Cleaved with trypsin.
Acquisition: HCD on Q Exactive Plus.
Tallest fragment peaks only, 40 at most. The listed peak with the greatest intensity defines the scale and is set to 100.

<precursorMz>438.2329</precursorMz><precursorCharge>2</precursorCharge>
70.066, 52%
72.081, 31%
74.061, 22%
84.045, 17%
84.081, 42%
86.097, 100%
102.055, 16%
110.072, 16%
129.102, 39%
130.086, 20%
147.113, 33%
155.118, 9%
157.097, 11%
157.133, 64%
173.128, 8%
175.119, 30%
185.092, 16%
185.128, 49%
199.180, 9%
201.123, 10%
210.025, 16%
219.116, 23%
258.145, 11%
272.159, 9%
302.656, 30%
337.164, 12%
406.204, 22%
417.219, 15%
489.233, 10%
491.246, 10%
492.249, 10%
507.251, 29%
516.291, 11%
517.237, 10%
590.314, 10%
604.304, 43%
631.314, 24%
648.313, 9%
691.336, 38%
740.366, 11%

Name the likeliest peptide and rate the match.
ALSPTGSSR
Chance of being right: 99%

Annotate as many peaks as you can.
imm(P) 70.066, imm(T) 74.061, imm(L/I) 86.097, internal-SP-CO 157.097, a_2 157.133, internal-LS-CO 173.128, y_1 175.119, internal-SP 185.092, b_2 185.128, internal-LS 201.123, b_3 272.159, y_6^2 302.656, y_7-H2O^2 337.164, y_4 406.204, y_5 507.251, y_6 604.304, y_7 691.336

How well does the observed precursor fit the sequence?
Since the calculated m/z is 438.2327, the error works out to +0.5 ppm.

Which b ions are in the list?
b2 and b3.

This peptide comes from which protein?
Protein unc-13 homolog A (Unc13a, Q4KUS2), residues 253 to 261.

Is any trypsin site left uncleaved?
It has none.